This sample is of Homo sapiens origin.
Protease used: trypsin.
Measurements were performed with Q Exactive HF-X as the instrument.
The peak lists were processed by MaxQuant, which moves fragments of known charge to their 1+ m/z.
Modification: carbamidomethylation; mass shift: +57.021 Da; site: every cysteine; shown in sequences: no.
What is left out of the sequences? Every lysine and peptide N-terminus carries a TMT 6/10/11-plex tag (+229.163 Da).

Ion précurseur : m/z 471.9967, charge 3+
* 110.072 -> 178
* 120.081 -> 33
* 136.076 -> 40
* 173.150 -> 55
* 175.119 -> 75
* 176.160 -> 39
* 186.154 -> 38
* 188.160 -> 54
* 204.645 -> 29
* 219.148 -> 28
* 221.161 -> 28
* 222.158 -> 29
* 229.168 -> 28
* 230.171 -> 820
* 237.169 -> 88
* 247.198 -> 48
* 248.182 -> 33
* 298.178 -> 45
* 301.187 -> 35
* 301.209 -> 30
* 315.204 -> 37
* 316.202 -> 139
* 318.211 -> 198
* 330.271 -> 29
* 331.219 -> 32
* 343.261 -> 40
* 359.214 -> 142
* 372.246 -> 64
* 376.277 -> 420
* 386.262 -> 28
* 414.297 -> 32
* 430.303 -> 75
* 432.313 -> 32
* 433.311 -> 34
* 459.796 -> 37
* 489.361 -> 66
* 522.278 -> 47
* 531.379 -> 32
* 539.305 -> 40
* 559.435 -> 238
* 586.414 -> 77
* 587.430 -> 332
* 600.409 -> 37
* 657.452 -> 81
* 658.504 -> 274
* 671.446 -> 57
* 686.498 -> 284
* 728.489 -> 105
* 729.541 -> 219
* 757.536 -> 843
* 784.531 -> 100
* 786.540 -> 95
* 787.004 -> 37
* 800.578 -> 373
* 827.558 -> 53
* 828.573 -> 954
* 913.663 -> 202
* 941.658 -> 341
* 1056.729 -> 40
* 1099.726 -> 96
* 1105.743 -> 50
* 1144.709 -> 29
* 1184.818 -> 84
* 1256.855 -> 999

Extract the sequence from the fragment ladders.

In neutral form, the 3+ precursor at m/z 471.9967 has a mass of 1412.968 Da.

Series: y; read from: C-terminus; start: water plus a proton (19.018):
y1 376.277: +357.259 = K(+229.16)
y3 586.414: +210.137 = a gap that could be L/I + P
y4 657.452: +71.038 = A
y5 728.489: +71.037 = A
y6 827.558: +99.069 = V
Mass difference, last y ion to MH+: 586.42 = K(+229.16) with the terminal +229.16

The b series goes from the N-terminus, and its starting value is a proton (1.007):
b1 587.430: +586.423 = K(+229.16) with the terminal +229.16
b2 686.498: +99.068 = V
b3 757.536: +71.038 = A
b4 828.573: +71.037 = A
b5 941.658: +113.085 = L/I
Last b ion to MH+ minus water: 454.31 = a gap that could be K(+229.16) + P

Given the precursor mass, the b ion at 941.658 and the y ion at 376.277 break bonds that are 97.05 apart: P

Spectrum assigned to KVAALPK (calc. 1412.969 Da). Caveat: nothing in these steps tells L from I.

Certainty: 0.99
Marked peaks: 828.573 (b4) | 757.536 (b3) | 230.171 (whole tag) | 376.277 (y1) | 800.578 (a4) | 941.658 (b5) | 587.430 (b1) | 686.498 (b2) | 658.504 (a2) | 559.435 (a1) | 729.541 (a3) | 913.663 (a5) | 728.489 (y5) | 237.169 (y2++) | 657.452 (y4) | 586.414 (y3) | 827.558 (y6)